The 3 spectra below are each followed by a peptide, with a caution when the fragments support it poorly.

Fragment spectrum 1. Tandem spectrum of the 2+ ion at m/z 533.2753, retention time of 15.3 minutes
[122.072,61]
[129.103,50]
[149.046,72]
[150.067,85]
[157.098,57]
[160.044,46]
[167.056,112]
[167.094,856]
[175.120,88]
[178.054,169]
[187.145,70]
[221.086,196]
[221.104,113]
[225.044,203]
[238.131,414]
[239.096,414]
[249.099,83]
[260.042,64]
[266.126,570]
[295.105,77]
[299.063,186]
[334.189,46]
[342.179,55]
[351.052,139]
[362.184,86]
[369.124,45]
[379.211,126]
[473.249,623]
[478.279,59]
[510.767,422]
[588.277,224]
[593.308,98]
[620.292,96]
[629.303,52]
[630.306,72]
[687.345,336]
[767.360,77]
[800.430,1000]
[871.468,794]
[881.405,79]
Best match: H(cam)ALVDGGPSR (prob. 55%) or (cam)-HALVDGGPSR (prob. 35%)
Positional isomers that this scan does not fully resolve.
Protein: Large ribosomal subunit protein uL22 (rplV, Q1Q152)
Position in protein: 73-82
Species: Kuenenia stuttgartiensis
Marked peaks, assuming the first: 800.430 [y8] | 167.094 [a1] | 871.468 [y9] | 473.249 [y5] | 266.126 [b2] | 238.131 [a2] | 687.345 [y7] | 588.277 [y6] | 379.211 [b3] | 593.308 [b5] | 175.120 [y1] | 478.279 [b4] | 342.179 [y3-NH3]

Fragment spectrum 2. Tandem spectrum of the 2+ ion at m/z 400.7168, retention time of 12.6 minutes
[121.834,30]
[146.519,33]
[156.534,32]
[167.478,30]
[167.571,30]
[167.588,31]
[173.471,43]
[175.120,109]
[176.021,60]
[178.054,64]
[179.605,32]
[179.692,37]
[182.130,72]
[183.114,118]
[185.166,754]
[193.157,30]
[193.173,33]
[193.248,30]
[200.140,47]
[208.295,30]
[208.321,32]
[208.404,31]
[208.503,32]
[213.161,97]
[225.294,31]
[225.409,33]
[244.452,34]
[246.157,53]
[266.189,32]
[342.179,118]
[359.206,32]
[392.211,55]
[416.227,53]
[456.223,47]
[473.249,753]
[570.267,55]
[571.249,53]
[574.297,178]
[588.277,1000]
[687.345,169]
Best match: LVDGGPSR (prob. 99%)
Protein: Large ribosomal subunit protein uL22 (rplV, Q1Q152)
Position in protein: 75-82
Species: Kuenenia stuttgartiensis
Residues the ladder does not order: P6-S7
Marked peaks: 588.277 [y6] | 185.166 [a2] | 473.249 [y5] | 687.345 [y7] | 342.179 [y3-NH3] | 175.120 [y1] | 213.161 [b2] | 570.267 [y6-H2O] | 416.227 [y4] | 571.249 [y6-NH3] | 456.223 [y5-NH3] | 359.206 [y3]

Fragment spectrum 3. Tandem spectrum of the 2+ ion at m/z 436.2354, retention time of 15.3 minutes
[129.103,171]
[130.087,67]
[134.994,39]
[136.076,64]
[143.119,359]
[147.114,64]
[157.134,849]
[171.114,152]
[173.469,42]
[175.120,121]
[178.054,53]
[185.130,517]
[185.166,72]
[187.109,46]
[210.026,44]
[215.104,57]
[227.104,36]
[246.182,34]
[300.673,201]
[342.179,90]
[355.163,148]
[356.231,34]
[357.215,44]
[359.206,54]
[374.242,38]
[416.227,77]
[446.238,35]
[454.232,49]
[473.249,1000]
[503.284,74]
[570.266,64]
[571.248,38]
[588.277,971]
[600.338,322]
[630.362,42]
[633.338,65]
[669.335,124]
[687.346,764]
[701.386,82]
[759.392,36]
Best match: ALVDGGPSR (prob. 99%)
Protein: Large ribosomal subunit protein uL22 (rplV, Q1Q152)
Position in protein: 74-82
Species: Kuenenia stuttgartiensis
Residues the ladder does not order: A1-L2, P7-S8
Marked peaks: 473.249 [y5] | 588.277 [y6] | 157.134 [a2] | 687.346 [y7] | 185.130 [b2] | 669.335 [y7-H2O] | 175.120 [y1] | 342.179 [y3-NH3] | 416.227 [y4] | 570.266 [y6-H2O] | 215.104 [internal-VD] | 359.206 [y3] | 187.109 [internal-VD-CO] | 571.248 [y6-NH3]

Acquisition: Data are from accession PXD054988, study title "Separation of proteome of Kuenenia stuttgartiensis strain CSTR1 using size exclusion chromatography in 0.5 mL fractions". The material is from Candidatus Kuenenia stuttgartensis. The sample was digested using trypsin. Recorded with HCD fragmentation (instrument: Orbitrap Fusion).